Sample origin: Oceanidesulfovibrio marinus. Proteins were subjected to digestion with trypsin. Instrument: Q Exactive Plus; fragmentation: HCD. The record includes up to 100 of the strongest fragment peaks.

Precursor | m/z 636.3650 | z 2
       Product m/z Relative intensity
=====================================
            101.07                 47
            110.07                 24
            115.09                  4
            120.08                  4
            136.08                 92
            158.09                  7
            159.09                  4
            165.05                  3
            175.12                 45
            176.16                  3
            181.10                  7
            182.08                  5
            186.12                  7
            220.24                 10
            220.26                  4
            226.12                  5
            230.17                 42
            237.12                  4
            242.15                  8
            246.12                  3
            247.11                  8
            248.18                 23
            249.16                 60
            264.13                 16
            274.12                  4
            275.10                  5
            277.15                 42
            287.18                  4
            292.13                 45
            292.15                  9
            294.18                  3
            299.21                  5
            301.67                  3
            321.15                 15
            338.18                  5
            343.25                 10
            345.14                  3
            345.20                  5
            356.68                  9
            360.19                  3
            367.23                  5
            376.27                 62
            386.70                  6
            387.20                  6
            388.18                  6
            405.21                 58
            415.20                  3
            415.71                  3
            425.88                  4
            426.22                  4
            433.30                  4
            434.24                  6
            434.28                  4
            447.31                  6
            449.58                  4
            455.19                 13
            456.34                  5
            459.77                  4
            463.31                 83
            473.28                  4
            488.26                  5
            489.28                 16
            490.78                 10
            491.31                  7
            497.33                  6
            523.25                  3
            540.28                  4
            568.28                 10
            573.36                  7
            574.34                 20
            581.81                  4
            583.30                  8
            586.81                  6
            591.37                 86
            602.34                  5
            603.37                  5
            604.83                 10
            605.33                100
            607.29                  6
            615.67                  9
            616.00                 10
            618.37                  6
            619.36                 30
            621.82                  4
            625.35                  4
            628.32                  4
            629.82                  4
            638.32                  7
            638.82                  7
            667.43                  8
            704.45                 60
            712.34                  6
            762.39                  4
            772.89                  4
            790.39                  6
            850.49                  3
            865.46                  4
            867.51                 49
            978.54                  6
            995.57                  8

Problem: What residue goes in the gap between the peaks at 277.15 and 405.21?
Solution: A difference of 128.06 is observed; it matches glutamine (Q), residue mass 128.06.

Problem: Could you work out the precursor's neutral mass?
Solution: (m/z − 1.00728) × 2 = 1270.715 Da.

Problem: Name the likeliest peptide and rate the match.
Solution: IYQYLQSK[TMT6plex]
Match confidence: very strong

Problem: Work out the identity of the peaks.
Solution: [(136.08, "immonium Y"), (591.37, "y3+"), (463.31, "y2+"), (376.27, "y1+"), (704.45, "y4+"), (249.16, "a2+"), (405.21, "b3+"), (867.51, "y5+"), (101.07, "immonium Q"), (292.13, "int. YQ"), (277.15, "b2+"), (230.17, "intact tag"), (574.34, "y3-NH3+"), (489.28, "y6-H2O++"), (264.13, "int. YQ-CO"), (455.19, "int. YQY"), (568.28, "b4+"), (995.57, "y6+"), (242.15, "int. LQ"), (573.36, "y3-H2O+"), (978.54, "y6-NH3+"), (387.20, "b3-H2O+"), (388.18, "b3-NH3+"), (540.28, "a4+"), (850.49, "y5-NH3+")]